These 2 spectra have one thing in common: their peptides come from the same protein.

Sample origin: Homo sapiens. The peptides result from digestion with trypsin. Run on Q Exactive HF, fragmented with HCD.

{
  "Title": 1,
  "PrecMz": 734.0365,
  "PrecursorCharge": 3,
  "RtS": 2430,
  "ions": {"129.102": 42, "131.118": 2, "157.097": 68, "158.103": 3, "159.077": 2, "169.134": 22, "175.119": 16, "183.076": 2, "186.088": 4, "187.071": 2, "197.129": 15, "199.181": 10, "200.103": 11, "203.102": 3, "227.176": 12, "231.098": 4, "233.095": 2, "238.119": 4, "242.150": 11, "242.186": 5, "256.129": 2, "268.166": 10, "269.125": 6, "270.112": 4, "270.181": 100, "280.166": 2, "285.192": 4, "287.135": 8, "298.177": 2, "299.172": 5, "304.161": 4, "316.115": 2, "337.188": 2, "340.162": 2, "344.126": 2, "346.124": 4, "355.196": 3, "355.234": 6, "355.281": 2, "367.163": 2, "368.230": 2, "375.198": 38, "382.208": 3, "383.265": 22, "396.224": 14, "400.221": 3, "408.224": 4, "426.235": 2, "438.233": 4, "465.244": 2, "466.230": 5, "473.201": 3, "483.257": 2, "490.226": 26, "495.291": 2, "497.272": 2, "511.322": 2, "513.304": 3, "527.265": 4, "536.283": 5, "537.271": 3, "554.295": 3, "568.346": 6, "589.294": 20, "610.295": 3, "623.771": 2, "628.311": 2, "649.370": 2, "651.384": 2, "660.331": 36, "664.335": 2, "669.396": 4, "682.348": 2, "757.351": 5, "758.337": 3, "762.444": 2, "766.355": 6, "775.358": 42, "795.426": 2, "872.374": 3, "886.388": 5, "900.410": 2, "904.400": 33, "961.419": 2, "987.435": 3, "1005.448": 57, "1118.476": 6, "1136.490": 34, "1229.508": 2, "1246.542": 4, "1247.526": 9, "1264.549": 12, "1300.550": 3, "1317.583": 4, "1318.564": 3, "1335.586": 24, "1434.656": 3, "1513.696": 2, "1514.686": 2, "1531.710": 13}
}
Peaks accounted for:
175.119	y1
304.161	y2
375.198	y3
490.226	y4
589.294	y5
660.331	y6
775.358	y7
904.400	y8
1005.448	y9
1136.490	y10
1264.549	y11
1335.586	y12
1434.656	y13
1531.710	y14
766.355	y14++
157.097	b1
270.181	b2
383.265	b3
511.322	b4
568.346	b5
669.396	b6
287.135	y2-NH3
473.201	y4-NH3
757.351	y7-H2O
758.337	y7-NH3
886.388	y8-H2O
987.435	y9-H2O
1118.476	y10-H2O
1246.542	y11-H2O
1247.526	y11-NH3
623.771	y11-H2O++
1317.583	y12-H2O
1318.564	y12-NH3
1513.696	y14-H2O
1514.686	y14-NH3
900.410	y17-H2O++
651.384	b6-H2O
129.102	a1
242.186	a2
159.077	internal GT
169.134	internal PV-CO
186.088	internal QG
187.071	internal DA
197.129	internal PV
199.181	internal LL-CO
200.103	internal AQ
203.102	internal TE-CO
227.176	internal LL
231.098	internal TE
233.095	internal MT
238.119	internal GTP-H2O
242.150	internal LQ
256.129	internal GTP
268.166	internal PVA
280.166	internal TPV-H2O
298.177	internal TPV
299.172	internal LQG
316.115	internal EDA
346.124	internal TED
355.196	internal GTPV
355.234	internal LLQ
396.224	internal PVAQ
400.221	internal LQGT
527.265	internal PVAQM
628.311	internal PVAQMT
158.103	b1 isotope
Rank 1: [Carbamyl]-ILLQGTPVAQMTEDAVDAER
Assignment confidence: 0.90

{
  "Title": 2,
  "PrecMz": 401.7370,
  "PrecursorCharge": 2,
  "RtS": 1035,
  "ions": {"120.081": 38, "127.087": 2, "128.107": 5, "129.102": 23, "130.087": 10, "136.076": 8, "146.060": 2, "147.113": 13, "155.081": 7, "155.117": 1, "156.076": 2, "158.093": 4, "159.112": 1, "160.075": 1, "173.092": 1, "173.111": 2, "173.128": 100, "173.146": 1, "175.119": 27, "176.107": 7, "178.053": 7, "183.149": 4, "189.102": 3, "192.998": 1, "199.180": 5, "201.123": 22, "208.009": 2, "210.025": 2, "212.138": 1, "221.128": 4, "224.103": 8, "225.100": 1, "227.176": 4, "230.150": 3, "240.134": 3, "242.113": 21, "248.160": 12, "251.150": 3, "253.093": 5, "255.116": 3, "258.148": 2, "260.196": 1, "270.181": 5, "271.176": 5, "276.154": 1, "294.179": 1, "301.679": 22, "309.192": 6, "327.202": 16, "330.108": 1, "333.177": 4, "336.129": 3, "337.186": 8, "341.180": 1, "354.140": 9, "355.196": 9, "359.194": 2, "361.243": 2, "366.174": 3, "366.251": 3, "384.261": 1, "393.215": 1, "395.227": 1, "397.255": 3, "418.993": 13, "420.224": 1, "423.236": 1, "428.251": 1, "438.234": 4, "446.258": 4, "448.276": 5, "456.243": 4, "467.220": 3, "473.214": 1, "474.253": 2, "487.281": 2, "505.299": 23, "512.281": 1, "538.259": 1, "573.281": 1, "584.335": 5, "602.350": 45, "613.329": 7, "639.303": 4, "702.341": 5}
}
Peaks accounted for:
147.113	y1
248.160	y2
361.243	y3
448.276	y4
505.299	y5
602.350	y6
301.679	y6++
201.123	b2
355.196	b4
129.102	y1-H2O
130.087	y1-NH3
230.150	y2-H2O
584.335	y6-H2O
337.186	b4-H2O
173.128	a2
270.181	a3
327.202	a4
127.087	internal PG-CO
155.081	internal PG
224.103	internal PGS-H2O
242.113	internal PGS
359.194	internal GSIT
456.243	internal PGSIT
Rank 1: SLPGSITK
Assignment confidence: 0.99

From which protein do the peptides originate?
Complement C3 (C3, P01024).